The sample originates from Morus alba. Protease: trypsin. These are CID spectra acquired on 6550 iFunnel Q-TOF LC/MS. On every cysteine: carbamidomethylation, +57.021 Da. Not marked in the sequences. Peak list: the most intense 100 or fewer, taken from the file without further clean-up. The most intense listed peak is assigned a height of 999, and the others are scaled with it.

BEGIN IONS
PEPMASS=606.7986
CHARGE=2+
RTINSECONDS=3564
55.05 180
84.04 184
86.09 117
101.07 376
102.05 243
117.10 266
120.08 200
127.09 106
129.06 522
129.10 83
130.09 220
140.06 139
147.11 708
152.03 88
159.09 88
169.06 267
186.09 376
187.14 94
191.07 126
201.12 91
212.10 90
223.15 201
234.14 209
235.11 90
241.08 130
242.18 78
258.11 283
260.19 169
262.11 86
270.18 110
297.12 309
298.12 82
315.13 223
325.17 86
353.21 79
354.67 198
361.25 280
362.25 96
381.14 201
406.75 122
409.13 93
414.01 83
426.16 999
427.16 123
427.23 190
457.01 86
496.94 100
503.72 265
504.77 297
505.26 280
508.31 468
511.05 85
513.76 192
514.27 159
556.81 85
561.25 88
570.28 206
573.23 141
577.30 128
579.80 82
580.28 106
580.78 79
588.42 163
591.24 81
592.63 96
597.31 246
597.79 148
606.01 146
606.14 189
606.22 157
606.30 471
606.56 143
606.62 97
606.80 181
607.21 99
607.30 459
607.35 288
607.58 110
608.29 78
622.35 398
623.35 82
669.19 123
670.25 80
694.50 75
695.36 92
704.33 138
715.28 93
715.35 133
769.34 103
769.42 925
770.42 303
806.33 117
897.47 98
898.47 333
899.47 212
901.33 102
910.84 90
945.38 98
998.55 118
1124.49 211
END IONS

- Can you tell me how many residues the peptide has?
  10 residues in total.

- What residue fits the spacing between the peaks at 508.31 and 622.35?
  The observed gap, 114.04, agrees with the residue mass of asparagine (N), 114.04.

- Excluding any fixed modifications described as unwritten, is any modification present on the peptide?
  The answer is no.

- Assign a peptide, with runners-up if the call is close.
  EGQEFNFTIK (0.99)

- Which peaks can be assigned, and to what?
  84.04 immonium E-18, 86.09 immonium L/I, 101.07 immonium Q, 102.05 a1, 120.08 immonium F, 130.09 y1-17, 147.11 y1, 169.06 b2-18, 186.09 internal GQ, 260.19 y2, 297.12 b3-18, 315.13 b3, 361.25 y3, 426.16 b4-18, 504.77 y8-18^2, 505.26 y8-17^2, 508.31 y4, 513.76 y8^2, 573.23 b5-18, 591.24 b5, 597.79 precursor-18^2, 606.80 precursor^2, 622.35 y5, 623.35 y5 13C, 769.42 y6, 770.42 y6 13C, 898.47 y7

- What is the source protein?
  Pyruvate kinase (L484_023313, W9RWF7, Morus notabilis), residues 187 to 196.

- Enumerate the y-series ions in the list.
  y1, y2, y3, y4, y5, y6, y7 and y8.

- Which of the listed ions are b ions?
  b3 and b5.

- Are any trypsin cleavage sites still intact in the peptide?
  It has none.